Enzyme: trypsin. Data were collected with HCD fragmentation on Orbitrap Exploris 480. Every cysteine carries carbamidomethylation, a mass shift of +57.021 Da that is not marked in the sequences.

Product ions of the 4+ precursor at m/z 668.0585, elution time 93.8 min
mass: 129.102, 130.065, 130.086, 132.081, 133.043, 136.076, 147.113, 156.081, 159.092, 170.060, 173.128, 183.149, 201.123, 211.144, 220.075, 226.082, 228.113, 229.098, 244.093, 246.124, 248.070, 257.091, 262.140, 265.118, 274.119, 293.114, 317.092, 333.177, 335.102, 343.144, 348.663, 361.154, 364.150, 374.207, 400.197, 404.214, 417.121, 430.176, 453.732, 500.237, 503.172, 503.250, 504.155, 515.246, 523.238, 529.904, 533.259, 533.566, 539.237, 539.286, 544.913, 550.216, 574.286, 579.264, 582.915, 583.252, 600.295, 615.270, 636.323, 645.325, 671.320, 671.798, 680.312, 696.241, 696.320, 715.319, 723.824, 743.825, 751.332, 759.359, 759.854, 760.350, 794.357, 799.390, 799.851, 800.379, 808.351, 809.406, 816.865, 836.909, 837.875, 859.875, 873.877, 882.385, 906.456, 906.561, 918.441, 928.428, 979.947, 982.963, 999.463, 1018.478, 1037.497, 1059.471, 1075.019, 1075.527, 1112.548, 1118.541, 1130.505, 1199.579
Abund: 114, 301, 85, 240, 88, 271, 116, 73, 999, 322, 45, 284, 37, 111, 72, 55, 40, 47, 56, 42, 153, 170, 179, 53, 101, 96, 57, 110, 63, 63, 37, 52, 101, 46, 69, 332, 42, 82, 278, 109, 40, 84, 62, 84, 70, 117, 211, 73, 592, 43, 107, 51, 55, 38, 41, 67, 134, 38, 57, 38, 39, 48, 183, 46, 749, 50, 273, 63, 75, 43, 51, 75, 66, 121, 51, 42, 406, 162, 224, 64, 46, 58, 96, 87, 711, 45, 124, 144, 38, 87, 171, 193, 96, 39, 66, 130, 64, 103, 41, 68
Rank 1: WSCSLAEYIRHNDMPIYEAADK
Match confidence: 99%
Modified residues: only the fixed ones
Molecular formula: C117H173N31O37S2
Error: -0.0 ppm
Bonds covered: 16 of 21
Annotation:
159.092,immonium W
696.320,y6
906.456,y8
808.351,b13-NH3²⁺
404.214,y4
183.149,int(PI-CO)
453.732,y8²⁺
136.076,immonium Y
816.865,b13²⁺
533.259,y5
1018.478,y17²⁺
262.140,y2
809.406,y7
248.070,int(SC)
1075.527,y18²⁺ M+1
918.441,y15²⁺
147.113,y1
129.102,y1-H2O
211.144,int(PI)
333.177,y3
544.913,b13³⁺
1118.541,y19²⁺
364.150,int(AEY)
274.119,b2
293.114,int(EY)
873.877,b14-NH3²⁺
1037.497,y9
133.043,immonium C(cam)
882.385,b14²⁺
982.963,y16²⁺
130.086,y1-NH3
503.250,int(PIYE)
515.246,y5-H2O
220.075,int(SC-CO)
523.238,int(RHND)
1075.019,y18²⁺
836.909,y14²⁺
335.102,int(SCS)
343.144,int(CSL-H2O)
317.092,int(SCS-H2O)
574.286,int(PIYEA)
265.118,int(EY-CO)
361.154,int(CSL)
374.207,int(PIY)
173.128,int(SL-CO)
246.124,a2
503.172,b4-H2O
645.325,int(PIYEAA)
348.663,y6²⁺
201.123,int(SL)